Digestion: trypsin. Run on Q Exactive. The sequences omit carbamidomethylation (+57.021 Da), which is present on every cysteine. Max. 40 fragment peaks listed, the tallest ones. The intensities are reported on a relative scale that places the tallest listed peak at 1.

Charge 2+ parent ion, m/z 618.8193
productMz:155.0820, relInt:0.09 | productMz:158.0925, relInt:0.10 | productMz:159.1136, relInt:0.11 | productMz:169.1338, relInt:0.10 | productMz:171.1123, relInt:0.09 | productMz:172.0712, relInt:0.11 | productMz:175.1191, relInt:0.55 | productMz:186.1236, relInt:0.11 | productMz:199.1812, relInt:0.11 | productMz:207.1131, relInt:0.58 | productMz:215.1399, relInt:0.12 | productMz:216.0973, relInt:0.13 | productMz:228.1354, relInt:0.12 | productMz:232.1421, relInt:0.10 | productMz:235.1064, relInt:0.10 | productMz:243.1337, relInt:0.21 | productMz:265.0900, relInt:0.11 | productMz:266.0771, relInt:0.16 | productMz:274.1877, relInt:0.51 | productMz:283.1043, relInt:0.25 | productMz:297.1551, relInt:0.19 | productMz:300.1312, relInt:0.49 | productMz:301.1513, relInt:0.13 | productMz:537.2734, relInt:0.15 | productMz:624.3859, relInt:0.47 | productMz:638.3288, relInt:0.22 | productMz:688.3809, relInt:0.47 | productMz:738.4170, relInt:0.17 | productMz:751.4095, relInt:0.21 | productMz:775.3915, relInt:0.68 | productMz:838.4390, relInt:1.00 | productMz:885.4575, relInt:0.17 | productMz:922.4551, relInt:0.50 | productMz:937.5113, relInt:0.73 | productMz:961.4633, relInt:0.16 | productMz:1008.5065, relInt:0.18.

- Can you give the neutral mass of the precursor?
  1235.624 Da, i.e. (m/z − 1.00728) × 2.

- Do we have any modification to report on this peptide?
  No modification to report.

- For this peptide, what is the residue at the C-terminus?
  Residue: arginine (R).

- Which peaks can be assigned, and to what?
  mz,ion
175.1191,y1 +R
537.2734,y4 +SFQ
638.3288,y5 +T
751.4095,y6 +L
838.4390,y7 +S
937.5113,y8 +V
172.0712,b2 +NG
300.1312,b3 +Q
158.0925,y1-NH3
283.1043,b3-NH3

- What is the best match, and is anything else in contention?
  #1 NGQVSLTSFQR, 0.99

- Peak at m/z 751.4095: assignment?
  m/z 751.4095 represents y6, namely the last 6 residues (LTSFQR), charge 1+.

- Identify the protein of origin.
  Ribosomal protein (THAPSDRAFT_36454, B8C901, Thalassiosira pseudonana), residues 70 to 80.

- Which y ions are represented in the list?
  y1, y4, y5, y6, y7 and y8.

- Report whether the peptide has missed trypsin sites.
  No site was missed.